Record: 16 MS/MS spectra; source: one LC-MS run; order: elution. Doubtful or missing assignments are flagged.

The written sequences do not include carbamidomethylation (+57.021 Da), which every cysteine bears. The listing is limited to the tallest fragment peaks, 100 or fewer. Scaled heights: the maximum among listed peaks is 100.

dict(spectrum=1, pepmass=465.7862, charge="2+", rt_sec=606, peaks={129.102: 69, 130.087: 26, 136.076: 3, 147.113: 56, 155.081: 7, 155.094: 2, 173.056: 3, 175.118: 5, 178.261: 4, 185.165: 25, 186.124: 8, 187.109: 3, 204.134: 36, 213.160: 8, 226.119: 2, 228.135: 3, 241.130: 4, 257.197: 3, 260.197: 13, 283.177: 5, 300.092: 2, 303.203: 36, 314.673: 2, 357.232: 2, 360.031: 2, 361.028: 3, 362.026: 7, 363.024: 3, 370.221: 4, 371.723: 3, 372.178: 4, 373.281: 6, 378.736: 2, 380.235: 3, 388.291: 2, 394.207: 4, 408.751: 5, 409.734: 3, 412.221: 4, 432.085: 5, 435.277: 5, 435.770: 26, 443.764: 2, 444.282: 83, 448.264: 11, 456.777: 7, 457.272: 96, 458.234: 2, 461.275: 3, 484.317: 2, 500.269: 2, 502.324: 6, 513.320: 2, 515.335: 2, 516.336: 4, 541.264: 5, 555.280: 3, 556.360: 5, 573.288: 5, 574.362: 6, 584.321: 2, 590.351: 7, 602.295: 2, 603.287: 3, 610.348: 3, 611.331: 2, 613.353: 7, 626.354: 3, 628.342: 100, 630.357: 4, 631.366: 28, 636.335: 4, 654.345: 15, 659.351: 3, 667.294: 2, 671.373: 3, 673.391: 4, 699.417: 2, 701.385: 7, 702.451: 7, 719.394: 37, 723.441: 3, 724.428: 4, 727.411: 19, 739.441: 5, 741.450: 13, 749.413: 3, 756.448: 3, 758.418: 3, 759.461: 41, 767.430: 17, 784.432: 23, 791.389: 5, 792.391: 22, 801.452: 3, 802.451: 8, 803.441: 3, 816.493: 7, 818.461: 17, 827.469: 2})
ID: no confident match

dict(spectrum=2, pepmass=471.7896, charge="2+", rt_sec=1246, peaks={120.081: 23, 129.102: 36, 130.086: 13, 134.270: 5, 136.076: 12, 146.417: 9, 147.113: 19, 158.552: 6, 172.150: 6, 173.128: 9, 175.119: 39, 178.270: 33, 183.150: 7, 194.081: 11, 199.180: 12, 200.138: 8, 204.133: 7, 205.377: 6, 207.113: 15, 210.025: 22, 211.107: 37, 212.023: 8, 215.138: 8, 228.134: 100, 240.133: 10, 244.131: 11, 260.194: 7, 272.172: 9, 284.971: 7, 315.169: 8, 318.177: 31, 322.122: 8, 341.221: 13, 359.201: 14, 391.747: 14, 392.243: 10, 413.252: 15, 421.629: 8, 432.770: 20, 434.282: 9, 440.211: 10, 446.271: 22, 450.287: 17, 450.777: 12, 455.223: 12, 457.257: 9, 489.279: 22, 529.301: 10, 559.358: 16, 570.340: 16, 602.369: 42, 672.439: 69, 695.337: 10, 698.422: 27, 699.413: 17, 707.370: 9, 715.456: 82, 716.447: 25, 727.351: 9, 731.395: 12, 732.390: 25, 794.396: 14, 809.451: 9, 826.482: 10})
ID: VQLIK(carb)NGK, good
Error: -1.2 ppm | Protein: Small ribosomal subunit protein uS12 (Rps23, P62267) | Location: 72-79 | Organism: Mus musculus
Peak annotations: 147.11 (y1), 204.13 (y2), 318.18 (y3), 489.28 (y4), 602.37 (y5), 715.46 (y6), 228.13 (b2), 341.22 (b3), 129.10 (y1-18), 130.09 (y1-17), 698.42 (y6-17), 826.48 (y7-17), 211.11 (b2-17), 200.14 (a2)

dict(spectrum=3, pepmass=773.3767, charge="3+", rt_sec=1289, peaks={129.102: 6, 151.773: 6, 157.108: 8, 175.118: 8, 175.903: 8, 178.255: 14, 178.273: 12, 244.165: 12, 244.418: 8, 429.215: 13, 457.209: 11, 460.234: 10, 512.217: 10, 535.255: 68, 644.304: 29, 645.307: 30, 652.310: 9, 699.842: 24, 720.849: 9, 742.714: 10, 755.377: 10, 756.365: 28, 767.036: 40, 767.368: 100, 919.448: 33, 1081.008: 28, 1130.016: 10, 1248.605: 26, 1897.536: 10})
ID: RPMGQMRPDNSKPPVYGACR with an M+1 precursor, good
Protein: Fumarylacetoacetase (Fah, P35505) | Location: 175-194 | Organism: Mus musculus
Peak annotations: 175.12 (y1), 919.45 (y8), 460.23 (y8^2), 1248.61 (y11), 1081.01 (y19^2), 429.22 (b7^2), 535.26 (b9^2), 699.84 (b12^2), 157.11 (y1-18), 767.04 (p-18^3), 767.37 (p-17^3)

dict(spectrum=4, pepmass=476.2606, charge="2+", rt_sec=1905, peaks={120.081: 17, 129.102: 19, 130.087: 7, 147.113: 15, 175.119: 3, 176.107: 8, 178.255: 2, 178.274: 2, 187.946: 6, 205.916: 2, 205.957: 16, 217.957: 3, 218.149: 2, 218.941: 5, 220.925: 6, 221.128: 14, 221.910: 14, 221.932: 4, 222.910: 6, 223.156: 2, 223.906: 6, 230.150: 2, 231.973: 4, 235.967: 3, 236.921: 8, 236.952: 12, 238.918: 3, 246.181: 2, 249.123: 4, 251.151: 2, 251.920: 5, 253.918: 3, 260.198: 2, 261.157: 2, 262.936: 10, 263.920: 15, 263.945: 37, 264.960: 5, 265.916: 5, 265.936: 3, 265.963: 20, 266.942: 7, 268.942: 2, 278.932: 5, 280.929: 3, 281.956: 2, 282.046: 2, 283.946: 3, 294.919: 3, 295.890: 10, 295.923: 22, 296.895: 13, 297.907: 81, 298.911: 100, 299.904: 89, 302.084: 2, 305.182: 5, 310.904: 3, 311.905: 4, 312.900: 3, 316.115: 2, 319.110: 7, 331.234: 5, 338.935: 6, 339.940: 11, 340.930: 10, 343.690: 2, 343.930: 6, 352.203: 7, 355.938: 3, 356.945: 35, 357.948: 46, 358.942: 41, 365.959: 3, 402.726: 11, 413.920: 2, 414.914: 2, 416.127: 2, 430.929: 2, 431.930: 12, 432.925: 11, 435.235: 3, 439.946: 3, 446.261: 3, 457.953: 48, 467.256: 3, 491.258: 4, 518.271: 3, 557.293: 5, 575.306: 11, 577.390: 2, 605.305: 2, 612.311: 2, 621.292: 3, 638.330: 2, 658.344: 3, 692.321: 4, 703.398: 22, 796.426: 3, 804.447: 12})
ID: FTKEDALK, good
Error: -0.7 ppm | Protein: Pyruvate dehydrogenase protein X component, mitochondrial (Pdhx, Q8BKZ9) | Location: 211-218 | Organism: Mus musculus
Peak annotations: 147.11 (y1), 260.20 (y2), 331.23 (y3), 446.26 (y4), 575.31 (y5), 703.40 (y6), 352.20 (y6^2), 804.45 (y7), 402.73 (y7^2), 249.12 (b2), 621.29 (b5), 692.32 (b6), 129.10 (y1-18), 130.09 (y1-17), 557.29 (y5-18), 343.69 (y6-17^2), 221.13 (a2), 467.26 (p-18^2), 120.08 (immonium F)

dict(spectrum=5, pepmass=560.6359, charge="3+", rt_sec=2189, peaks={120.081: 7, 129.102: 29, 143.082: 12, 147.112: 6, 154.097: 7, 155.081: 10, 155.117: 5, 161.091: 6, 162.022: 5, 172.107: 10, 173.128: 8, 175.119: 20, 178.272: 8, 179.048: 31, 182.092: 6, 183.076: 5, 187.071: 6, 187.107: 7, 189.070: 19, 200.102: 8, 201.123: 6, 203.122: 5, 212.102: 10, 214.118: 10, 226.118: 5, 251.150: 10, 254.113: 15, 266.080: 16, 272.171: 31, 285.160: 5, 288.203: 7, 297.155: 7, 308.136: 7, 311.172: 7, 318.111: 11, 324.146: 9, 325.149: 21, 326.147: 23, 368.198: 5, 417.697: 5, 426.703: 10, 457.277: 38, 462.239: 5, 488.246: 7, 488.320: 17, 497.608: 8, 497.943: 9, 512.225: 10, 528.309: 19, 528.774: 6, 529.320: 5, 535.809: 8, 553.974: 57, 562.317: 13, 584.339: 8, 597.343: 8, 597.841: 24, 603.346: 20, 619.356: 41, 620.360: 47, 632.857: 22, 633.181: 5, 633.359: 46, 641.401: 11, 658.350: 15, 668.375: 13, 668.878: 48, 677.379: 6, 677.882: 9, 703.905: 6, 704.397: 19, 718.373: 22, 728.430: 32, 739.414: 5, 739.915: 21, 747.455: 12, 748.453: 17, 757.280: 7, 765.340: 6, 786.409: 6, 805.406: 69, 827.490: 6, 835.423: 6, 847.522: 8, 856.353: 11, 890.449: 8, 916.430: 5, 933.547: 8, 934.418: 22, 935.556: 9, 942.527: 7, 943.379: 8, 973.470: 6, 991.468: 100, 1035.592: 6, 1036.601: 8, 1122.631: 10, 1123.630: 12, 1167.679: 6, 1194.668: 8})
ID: TSHWPKDVSLAPNVK with an M+1 precursor, firm
Protein: UDP-glucuronosyltransferase 3A2 (Ugt3a2, Q8JZZ0) | Location: 333-347 | Organism: Mus musculus
Peak annotations: 147.11 (y1), 457.28 (y4), 528.31 (y5), 641.40 (y6), 728.43 (y7), 827.49 (y8), 942.53 (y9), 535.81 (y10^2), 1167.68 (y11), 584.34 (y11^2), 677.38 (y12^2), 497.61 (y13^3), 326.15 (b3), 512.23 (b4), 426.70 (b7^2), 129.10 (y1-18), 668.38 (y12-18^2), 308.14 (b3-18), 417.70 (b7-18^2), 161.09 (a2), 497.94 (y13^3 isotope), 668.88 (y12-18^2 isotope), 677.88 (y12^2 isotope)

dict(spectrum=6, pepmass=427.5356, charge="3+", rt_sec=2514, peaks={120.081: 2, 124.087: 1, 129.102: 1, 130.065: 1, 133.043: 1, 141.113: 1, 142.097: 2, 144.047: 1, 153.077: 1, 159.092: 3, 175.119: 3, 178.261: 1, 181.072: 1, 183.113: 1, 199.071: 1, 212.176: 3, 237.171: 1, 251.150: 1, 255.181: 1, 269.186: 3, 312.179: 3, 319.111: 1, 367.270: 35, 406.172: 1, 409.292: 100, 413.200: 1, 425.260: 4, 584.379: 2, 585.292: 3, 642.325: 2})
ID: (carb)-HLESWCIHR, speculative
Peak annotations: 175.12 (y1), 312.18 (y2), 425.26 (y3), 585.29 (y4), 181.07 (b1), 153.08 (a1), 133.04 (immonium C(cam)), 159.09 (immonium W)

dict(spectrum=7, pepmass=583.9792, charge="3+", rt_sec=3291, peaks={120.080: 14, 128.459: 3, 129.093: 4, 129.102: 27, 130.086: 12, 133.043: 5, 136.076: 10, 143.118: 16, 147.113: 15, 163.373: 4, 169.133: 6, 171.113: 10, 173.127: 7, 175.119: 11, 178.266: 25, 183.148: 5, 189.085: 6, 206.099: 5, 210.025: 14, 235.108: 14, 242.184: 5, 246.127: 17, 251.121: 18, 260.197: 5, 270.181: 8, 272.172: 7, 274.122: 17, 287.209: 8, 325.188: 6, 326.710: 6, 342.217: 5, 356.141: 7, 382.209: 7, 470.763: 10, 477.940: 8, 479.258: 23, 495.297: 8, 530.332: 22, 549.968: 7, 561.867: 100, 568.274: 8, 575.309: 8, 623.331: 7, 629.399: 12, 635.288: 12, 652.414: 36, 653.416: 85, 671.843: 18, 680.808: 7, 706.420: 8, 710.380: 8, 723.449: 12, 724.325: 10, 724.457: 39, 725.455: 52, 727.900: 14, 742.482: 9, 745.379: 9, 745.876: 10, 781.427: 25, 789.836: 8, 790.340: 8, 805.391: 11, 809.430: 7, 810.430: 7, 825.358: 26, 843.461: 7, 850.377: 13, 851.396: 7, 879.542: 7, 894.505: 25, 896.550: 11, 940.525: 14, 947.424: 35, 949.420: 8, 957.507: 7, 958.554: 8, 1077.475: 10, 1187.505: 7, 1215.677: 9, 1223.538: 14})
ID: MFQKEQSELVAQALK, good
Error: +1.5 ppm
Peak annotations: 147.11 (y1), 260.20 (y2), 530.33 (y5), 629.40 (y6), 742.48 (y7), 958.55 (y9), 1215.68 (y11), 745.88 (b13^2), 129.10 (y1-18), 130.09 (y1-17), 725.46 (y7-17), 727.90 (y13-17^2), 251.12 (a2), 120.08 (immonium F)

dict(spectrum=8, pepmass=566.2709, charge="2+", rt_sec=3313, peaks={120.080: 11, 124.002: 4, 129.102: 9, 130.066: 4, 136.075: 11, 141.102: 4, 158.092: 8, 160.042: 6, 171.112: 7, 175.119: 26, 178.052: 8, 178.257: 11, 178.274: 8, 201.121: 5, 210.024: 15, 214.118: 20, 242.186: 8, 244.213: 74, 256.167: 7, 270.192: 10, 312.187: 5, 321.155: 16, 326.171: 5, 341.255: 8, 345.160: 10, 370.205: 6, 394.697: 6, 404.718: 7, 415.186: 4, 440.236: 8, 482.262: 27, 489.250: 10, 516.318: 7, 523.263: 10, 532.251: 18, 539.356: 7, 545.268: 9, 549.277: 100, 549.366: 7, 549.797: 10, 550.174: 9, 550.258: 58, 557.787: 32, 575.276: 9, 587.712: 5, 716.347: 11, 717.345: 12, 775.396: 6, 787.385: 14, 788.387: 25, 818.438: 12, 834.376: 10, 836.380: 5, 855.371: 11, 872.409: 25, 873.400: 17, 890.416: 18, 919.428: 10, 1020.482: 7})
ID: (carb)-GLMAFEHQR, speculative
Peak annotations: 175.12 (y1), 440.24 (y3), 716.35 (y5), 787.39 (y6), 214.12 (b2), 345.16 (b3), 415.19 (b7^2), 158.09 (y1-17), 120.08 (immonium F)

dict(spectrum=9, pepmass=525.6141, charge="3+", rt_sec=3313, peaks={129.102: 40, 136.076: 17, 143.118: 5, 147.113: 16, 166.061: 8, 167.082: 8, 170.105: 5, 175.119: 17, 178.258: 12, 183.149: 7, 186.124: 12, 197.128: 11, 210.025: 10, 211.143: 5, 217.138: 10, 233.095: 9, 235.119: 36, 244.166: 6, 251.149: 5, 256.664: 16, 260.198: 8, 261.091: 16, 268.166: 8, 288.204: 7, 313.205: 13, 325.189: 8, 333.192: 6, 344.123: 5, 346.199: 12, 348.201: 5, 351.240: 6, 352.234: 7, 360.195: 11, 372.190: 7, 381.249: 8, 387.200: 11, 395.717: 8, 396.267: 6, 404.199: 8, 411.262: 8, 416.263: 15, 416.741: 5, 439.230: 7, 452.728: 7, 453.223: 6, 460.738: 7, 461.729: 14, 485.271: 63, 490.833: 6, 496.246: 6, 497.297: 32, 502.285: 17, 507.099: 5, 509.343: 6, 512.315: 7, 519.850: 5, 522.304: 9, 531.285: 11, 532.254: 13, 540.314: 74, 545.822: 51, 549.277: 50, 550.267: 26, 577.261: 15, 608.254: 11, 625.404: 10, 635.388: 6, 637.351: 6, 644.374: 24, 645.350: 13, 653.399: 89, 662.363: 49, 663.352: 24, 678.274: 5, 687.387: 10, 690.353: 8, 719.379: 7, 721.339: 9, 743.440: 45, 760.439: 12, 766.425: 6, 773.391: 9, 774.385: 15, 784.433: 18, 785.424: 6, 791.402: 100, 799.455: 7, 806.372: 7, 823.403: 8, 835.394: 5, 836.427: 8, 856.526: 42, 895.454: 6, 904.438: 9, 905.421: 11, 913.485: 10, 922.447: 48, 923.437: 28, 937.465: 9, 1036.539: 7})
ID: SGKGPILMELQT(-h2o)YR, speculative
Peak annotations: 175.12 (y1), 549.28 (y4), 662.36 (y5), 791.40 (y6), 922.45 (y7), 461.73 (y7^2), 540.31 (b6), 653.40 (b7), 784.43 (b8), 913.49 (b9), 404.20 (y3-17), 532.25 (y4-17), 773.39 (y6-18), 774.39 (y6-17), 387.20 (y6-18^2), 904.44 (y7-18), 905.42 (y7-17), 452.73 (y7-18^2), 522.30 (b6-18), 635.39 (b7-18), 766.43 (b8-18), 625.40 (a7), 268.17 (int(GPI)), 325.19 (int(LQT(-h2o))), 381.25 (int(GPIL)), 136.08 (immonium Y)

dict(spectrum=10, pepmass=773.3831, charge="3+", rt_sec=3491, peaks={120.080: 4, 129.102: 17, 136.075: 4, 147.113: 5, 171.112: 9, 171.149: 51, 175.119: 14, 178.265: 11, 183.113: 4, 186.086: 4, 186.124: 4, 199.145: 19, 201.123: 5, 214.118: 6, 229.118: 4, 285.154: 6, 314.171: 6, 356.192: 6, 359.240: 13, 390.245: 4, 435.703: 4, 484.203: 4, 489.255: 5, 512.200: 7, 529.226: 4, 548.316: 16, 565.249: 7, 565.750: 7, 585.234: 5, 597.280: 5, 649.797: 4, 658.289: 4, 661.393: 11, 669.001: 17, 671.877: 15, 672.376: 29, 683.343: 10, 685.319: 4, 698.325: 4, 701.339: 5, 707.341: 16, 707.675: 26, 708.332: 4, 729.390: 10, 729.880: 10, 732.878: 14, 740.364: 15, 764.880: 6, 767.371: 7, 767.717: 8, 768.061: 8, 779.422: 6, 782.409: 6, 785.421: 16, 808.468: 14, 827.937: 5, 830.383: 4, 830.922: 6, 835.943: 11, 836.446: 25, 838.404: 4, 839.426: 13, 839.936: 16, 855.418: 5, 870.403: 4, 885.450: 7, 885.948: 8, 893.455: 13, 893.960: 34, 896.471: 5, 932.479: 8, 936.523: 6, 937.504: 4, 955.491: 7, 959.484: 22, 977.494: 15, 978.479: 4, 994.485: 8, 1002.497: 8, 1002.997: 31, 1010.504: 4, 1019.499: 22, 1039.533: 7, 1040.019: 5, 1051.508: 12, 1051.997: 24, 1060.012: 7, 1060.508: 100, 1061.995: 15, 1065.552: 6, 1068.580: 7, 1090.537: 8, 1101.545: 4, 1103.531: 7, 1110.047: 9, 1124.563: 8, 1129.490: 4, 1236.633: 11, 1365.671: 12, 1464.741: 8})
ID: VVDSMDNVDKVVQ(deam)EREDALR, good; alternatively VVDSMDN(deam)VDKVVQEREDALR, speculative
Same sequence; the site is what is uncertain.
Error: +2.4 ppm | Protein: Large ribosomal subunit protein uL29m (Mrpl47, Q8K2Y7) | Location: 137-156 | Organism: Mus musculus
Peak annotations (best match): 175.12 (y1), 359.24 (y3), 672.38 (y11^2), 729.88 (y12^2), 779.42 (y13^2), 836.45 (y14^2), 893.96 (y15^2), 959.48 (y16^2), 1003.00 (y17^2), 669.00 (y17^3), 1060.51 (y18^2), 1110.05 (y19^2), 740.36 (y19^3), 199.15 (b2), 314.17 (b3), 1103.53 (b10), 827.94 (y14-17^2), 885.45 (y15-17^2), 994.49 (y17-17^2), 1051.51 (y18-18^2), 1052.00 (y18-17^2), 1101.55 (y19-17^2), 707.34 (b13-17^2), 171.15 (a2), 767.37 (p-18^3), 767.72 (p-17^3), 201.12 (int(VQ(deam)-28)), 229.12 (int(VQ(deam))), 885.95 (y15-17^2 isotope)

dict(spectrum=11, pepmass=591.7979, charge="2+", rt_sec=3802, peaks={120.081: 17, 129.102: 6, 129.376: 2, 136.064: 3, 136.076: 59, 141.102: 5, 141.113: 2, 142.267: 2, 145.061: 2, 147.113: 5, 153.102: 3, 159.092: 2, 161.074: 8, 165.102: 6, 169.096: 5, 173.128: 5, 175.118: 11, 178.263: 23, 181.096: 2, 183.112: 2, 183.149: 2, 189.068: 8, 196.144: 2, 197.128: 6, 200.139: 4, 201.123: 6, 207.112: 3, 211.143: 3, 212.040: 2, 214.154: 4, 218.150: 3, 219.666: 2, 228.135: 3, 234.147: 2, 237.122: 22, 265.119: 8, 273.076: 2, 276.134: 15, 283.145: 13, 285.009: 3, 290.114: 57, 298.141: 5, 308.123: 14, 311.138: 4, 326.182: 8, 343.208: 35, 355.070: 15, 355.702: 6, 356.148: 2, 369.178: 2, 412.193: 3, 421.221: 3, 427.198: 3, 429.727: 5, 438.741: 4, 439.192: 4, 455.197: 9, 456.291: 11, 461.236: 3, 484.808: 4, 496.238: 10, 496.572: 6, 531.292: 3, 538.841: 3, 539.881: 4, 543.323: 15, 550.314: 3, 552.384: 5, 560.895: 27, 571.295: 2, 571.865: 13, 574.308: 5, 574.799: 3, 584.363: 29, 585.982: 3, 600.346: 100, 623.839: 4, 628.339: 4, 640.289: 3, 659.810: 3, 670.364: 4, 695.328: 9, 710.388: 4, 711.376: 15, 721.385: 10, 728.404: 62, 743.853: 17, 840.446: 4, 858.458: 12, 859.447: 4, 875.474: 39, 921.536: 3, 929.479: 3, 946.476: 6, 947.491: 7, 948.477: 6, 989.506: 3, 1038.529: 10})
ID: (carb)-TYFQGSLPAR, good
Error: -1.4 ppm | Protein: 2-iminobutanoate/2-iminopropanoate deaminase (Rida, P52760) | Location: 98-107 | Organism: Mus musculus
Peak annotations: 175.12 (y1), 343.21 (y3), 456.29 (y4), 543.32 (y5), 600.35 (y6), 728.40 (y7), 875.47 (y8), 1038.53 (y9), 145.06 (b1), 308.12 (b2), 455.20 (b3), 326.18 (y3-17), 710.39 (y7-18), 711.38 (y7-17), 355.70 (y7-18^2), 429.73 (y8-17^2), 290.11 (b2-18), 427.20 (a3), 141.10 (int(PA-28)), 169.10 (int(PA)), 173.13 (int(SL-28)), 183.11 (int(SL-18)), 183.15 (int(LP-28)), 201.12 (int(SL)), 211.14 (int(LP)), 276.13 (int(FQ)), 283.15 (int(YF-28)), 311.14 (int(YF)), 120.08 (immonium F), 136.08 (immonium Y)

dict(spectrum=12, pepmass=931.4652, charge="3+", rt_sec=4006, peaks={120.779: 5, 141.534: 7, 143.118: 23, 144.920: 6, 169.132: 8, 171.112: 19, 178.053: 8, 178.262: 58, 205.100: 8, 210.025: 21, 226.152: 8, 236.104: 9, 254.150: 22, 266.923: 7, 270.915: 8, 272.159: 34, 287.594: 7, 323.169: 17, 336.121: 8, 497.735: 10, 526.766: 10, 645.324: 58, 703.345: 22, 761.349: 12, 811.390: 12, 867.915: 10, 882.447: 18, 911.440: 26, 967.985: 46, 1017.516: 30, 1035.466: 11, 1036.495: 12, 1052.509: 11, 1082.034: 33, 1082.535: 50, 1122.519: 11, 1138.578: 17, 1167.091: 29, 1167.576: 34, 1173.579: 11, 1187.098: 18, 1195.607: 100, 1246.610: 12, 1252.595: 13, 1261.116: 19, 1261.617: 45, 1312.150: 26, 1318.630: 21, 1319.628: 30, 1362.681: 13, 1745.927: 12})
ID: GLTMGGLEVISITDNTPVPHN(deam)GCRPR, firm
Error: -0.3 ppm | Protein: Small ribosomal subunit protein uS11m (Mrps11, Q9DCA2) | Location: 161-186 | Organism: Mus musculus
Peak annotations: 645.32 (y5), 323.17 (y5^2), 497.74 (y8^2), 703.35 (y12^2), 811.39 (y14^2), 867.92 (y15^2), 911.44 (y16^2), 967.99 (y17^2), 1017.52 (y18^2), 1082.03 (y19^2), 1138.58 (y20^2), 1167.09 (y21^2), 1195.61 (y22^2), 171.11 (b2), 272.16 (b3), 1261.12 (b24^2), 1173.58 (y10-17), 1187.10 (y22-17^2), 254.15 (b3-18), 1252.60 (b24-17^2), 143.12 (a2), 1082.54 (y19^2 isotope), 1261.62 (b24^2 isotope)

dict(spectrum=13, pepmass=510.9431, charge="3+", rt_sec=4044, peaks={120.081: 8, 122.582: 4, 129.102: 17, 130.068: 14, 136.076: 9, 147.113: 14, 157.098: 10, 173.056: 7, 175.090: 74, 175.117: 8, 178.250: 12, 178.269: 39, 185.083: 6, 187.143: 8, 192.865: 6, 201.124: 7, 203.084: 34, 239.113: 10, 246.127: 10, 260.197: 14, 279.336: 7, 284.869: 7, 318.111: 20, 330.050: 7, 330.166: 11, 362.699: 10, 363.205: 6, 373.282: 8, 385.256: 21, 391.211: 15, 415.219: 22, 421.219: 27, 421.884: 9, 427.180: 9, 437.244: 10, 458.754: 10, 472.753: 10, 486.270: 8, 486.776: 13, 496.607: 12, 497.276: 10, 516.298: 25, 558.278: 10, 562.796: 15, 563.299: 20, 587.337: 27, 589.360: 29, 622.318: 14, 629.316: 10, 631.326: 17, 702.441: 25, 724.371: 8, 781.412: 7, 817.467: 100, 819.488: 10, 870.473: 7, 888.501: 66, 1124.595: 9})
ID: (carb)-LLHTLEGHAMPIR, fair
Peak annotations: 175.12 (y1), 385.26 (y3), 516.30 (y4), 587.34 (y5), 362.70 (y6^2), 781.41 (y7), 391.21 (y7^2), 1124.60 (y10), 562.80 (y10^2), 631.33 (y11^2), 421.22 (y11^3), 157.10 (b1), 472.75 (b8^2), 622.32 (b11^2), 129.10 (a1), 563.30 (y10^2 isotope)

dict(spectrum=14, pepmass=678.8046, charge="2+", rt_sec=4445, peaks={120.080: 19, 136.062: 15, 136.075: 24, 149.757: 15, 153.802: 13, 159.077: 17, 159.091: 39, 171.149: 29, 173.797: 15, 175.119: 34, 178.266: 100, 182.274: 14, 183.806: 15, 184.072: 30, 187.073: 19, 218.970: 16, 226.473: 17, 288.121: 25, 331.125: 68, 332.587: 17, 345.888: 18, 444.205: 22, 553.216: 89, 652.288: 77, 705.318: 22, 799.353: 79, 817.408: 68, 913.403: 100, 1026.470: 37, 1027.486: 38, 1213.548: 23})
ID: (carb)-TGELNFVSCMR, good
Error: -1.1 ppm
Peak annotations: 175.12 (y1), 553.22 (y4), 652.29 (y5), 799.35 (y6), 913.40 (y7), 1026.47 (y8), 331.13 (b3), 444.21 (b4), 705.32 (b6), 184.07 (b2-18), 159.08 (int(GE-28)), 187.07 (int(GE)), 120.08 (immonium F)

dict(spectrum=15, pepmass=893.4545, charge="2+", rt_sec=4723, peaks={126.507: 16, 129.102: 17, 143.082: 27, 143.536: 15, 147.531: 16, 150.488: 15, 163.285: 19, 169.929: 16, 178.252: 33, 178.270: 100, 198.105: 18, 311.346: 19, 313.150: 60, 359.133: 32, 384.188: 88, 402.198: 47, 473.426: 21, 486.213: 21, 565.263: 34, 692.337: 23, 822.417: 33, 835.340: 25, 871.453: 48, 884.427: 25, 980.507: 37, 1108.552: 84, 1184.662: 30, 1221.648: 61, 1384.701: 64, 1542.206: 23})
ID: (carb)-VTSAYLQDIENAYKK, tentative
Peak annotations: 980.51 (y8), 1108.55 (y9), 1221.65 (y10), 1384.70 (y11), 822.42 (y14^2), 143.08 (b1), 402.20 (b4), 565.26 (b5), 129.10 (y1-18), 313.15 (b3-18), 384.19 (b4-18)

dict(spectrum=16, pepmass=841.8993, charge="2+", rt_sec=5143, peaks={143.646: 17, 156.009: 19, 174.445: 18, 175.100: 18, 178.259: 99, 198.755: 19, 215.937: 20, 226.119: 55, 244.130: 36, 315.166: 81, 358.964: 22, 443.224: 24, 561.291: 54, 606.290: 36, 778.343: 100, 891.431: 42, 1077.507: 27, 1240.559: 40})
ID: (carb)-SIAQYWLGCPTSEK, good
Error: +4.2 ppm | Protein: Vitronectin (Vtn, P29788) | Location: 465-478 | Organism: Mus musculus
Peak annotations: 561.29 (y5), 778.34 (y7), 891.43 (y8), 1077.51 (y9), 1240.56 (y10), 244.13 (b2), 315.17 (b3), 443.22 (b4), 606.29 (b5), 226.12 (b2-18)

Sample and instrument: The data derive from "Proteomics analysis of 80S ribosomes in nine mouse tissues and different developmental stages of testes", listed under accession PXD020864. The origin of the sample is Mus musculus. The study profiles the protein composition of 80S monosomes purified from nine adult mouse tissues to look for tissue-specific ribosome heterogeneity. It also profiles testes at 1, 2, 3 and 4 weeks after birth to follow ribosome composition during testis development. 80S monosomes isolated; proteins extracted in urea buffer, trypsin digested, desalted on tC18 Sep-Pak; nanoLC (Easy-nLC 1200, PepMap C18 trap and 25 cm analytical column) coupled to Orbitrap Fusion Lumos. Proteins were subjected to digestion with trypsin. Spectra were recorded on Orbitrap Fusion Lumos using HCD fragmentation.